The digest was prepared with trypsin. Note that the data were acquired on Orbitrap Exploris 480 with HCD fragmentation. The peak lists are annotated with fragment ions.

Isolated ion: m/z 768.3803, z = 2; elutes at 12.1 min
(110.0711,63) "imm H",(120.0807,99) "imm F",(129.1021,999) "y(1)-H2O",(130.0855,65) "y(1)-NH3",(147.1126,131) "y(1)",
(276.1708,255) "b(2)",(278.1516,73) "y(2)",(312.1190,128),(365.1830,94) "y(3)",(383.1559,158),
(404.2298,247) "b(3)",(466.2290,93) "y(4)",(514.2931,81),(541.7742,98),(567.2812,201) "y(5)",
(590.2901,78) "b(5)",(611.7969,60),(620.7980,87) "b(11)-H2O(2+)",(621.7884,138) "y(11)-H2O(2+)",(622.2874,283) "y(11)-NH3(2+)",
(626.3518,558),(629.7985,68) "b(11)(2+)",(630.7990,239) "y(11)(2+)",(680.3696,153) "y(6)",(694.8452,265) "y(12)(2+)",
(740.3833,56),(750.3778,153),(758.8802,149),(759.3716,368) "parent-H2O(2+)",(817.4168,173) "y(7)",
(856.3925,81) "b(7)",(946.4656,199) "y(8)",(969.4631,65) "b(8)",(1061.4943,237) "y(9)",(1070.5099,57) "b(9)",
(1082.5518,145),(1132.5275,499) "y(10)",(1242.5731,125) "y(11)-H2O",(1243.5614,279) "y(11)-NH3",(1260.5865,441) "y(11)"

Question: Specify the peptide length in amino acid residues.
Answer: The peptide has 13 residues.

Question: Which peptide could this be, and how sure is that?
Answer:
#1 FKQADEHLTTSMK [0.99]

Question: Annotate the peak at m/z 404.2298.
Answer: The peak at m/z 404.2298 is b(3): the first 3 residues (FKQ), charge 1+.

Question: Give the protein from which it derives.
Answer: Carbamoyl phosphate synthase large chain (carB, B2URJ1), residues 367 to 379.